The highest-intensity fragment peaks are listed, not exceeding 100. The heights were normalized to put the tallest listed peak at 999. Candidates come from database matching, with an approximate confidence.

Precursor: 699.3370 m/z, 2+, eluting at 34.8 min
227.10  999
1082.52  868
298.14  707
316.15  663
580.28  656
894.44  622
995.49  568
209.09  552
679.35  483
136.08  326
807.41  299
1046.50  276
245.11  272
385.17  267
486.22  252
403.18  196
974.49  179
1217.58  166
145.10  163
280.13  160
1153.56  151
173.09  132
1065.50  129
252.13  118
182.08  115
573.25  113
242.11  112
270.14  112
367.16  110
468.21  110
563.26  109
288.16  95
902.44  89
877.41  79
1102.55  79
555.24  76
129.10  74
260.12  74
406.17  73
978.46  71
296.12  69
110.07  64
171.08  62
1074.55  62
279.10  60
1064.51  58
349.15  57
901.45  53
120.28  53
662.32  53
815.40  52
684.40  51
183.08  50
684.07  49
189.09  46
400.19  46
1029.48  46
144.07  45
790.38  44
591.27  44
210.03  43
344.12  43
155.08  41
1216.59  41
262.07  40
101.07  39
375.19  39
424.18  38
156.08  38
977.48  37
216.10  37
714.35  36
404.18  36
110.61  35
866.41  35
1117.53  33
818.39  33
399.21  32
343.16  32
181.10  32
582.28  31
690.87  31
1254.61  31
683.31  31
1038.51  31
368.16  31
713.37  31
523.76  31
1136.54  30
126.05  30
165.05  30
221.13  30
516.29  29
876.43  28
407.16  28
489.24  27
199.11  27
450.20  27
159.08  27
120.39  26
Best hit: [+42.0106]-TTASTSQVRQNY (prob. 0.99)
Mods: acetylation on the N-terminus | Molecular formula: C57H92N18O23 | Calculated monoisotopic mass: 1396.6583 Da | Explained intensity: 75% | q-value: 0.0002 | From protein: Ferritin heavy chain (FTH1, P02794) | Position in protein: 2-13 | Neutral mass: 1396.659 Da
Labelled peaks: 182.08 -> y1; 296.12 -> y2; 424.18 -> y3; 580.28 -> y4; 679.35 -> y5; 807.41 -> y6; 894.44 -> y7; 995.49 -> y8; 1082.52 -> y9; 1153.56 -> y10; 1254.61 -> y11; 144.07 -> b1; 245.11 -> b2; 316.15 -> b3; 403.18 -> b4; 818.39 -> b8; 974.49 -> b9; 1102.55 -> b10; 1216.59 -> b11; 279.10 -> y2-NH3; 406.17 -> y3-H2O; 407.16 -> y3-NH3; 563.26 -> y4-NH3; 662.32 -> y5-NH3; 790.38 -> y6-NH3; 876.43 -> y7-H2O; 877.41 -> y7-NH3; 977.48 -> y8-H2O; 978.46 -> y8-NH3; 489.24 -> y8-H2O++; 1064.51 -> y9-H2O; 1065.50 -> y9-NH3; 227.10 -> b2-H2O; 298.14 -> b3-H2O; 385.17 -> b4-H2O; 486.22 -> b5-H2O; 573.25 -> b6-H2O; 288.16 -> a3; 375.19 -> a4; 1074.55 -> a10; 145.10 -> internal-TA-CO; 155.08 -> internal-TA-H2O; 159.08 -> internal-AS; 171.08 -> internal-ST-H2O; 173.09 -> internal-TA; 189.09 -> internal-ST; 216.10 -> internal-SQ; 242.11 -> internal-TAS-H2O; 260.12 -> internal-TAS; 399.21 -> internal-RQN; 404.18 -> internal-STSQ; 101.07 -> Q immonium; 136.08 -> Y immonium

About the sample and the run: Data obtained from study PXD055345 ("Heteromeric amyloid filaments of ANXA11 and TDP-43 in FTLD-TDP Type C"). The specimen is from Homo sapiens. The protease used was chymotrypsin. Precursors were fragmented using HCD; instrument: Q Exactive Plus.